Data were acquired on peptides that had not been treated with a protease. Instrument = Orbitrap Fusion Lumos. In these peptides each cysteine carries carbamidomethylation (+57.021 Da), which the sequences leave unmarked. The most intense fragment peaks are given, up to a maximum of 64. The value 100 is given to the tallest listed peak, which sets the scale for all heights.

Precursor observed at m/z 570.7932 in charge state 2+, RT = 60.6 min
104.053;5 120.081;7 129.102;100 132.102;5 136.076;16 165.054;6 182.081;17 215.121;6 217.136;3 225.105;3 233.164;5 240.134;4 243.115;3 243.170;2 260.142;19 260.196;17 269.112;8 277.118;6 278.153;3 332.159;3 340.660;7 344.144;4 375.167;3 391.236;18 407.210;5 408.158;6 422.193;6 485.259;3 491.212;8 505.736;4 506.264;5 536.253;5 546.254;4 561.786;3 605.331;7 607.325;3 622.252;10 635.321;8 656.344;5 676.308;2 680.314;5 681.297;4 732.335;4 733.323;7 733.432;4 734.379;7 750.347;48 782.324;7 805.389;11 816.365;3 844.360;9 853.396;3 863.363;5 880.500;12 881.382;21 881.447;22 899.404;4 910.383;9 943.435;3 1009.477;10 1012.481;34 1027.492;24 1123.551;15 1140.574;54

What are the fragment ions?
precursor at 1140.57, b6 at 750.35, y8 at 1012.48, y7 at 881.45, b7 at 881.38, b2 at 260.14, y3 at 391.24, y2 at 260.20, b8 at 1009.48, b5 at 635.32, internal FEVD at 491.21, y5 at 605.33, b6-NH3 at 733.32, y6 at 734.38, imm F at 120.08, internal MFE at 408.16, y4 at 506.26, y1 at 132.10, b3 at 407.21, imm M at 104.05, b4 at 536.25, b6-H2O at 732.34, internal EVD at 344.14, a7 at 853.40, b2-NH3 at 243.12, precursor-H2O++ at 561.79, internal DMK at 375.17, a5 at 607.33, y2-NH3 at 243.17

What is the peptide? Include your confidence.
* KMFEVDMKI (confident)

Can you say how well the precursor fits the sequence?
Against the calculated m/z of 570.7932, the error is 0.0 ppm.

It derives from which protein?
Poly(A) polymerase alpha (PAPOLA, P51003, Homo sapiens), residues 475 to 483.

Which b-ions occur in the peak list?
b2, b3, b4, b5, b6, b7 and b8.